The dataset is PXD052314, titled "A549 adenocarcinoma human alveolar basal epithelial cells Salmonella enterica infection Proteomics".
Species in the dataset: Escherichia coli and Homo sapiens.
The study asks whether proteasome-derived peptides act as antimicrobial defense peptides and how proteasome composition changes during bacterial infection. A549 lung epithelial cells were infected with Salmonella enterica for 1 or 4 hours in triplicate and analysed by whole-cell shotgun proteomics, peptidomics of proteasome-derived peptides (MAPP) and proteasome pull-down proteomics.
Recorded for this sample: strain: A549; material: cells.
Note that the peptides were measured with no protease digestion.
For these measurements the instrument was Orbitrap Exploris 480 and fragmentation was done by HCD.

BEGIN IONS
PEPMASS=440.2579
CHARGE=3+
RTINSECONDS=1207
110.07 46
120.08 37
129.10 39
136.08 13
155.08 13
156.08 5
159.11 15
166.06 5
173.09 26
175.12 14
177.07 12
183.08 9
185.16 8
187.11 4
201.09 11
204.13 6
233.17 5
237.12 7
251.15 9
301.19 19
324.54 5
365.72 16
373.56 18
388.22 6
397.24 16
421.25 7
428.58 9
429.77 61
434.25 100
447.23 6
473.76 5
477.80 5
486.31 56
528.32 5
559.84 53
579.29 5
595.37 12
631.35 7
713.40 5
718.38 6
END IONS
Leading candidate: EAFLKEAARKR
Confidence: 99%
Formula: C58H99N19O16; Error: +0.1 ppm; Intensity explained: 65%; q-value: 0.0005; Species: Homo sapiens; Precursor neutral mass: 1317.752 Da
Ions assigned: Imm-F (120.08) | a2 (173.09) | y1 (175.12) | b2-H2O (183.08) | b2 (201.09) | y8 3+ (324.54) | y6 2+ (365.72) | y9 3+ (373.56) | y10 3+ (397.24) | y7-NH3 2+ (421.25) | y7 2+ (429.77) | precursor-H2O 3+ (434.25) | y8-NH3 2+ (477.80) | y8 2+ (486.31) | y9 2+ (559.84) | y10 2+ (595.37) | y6-NH3 (713.40) | b6 (718.38)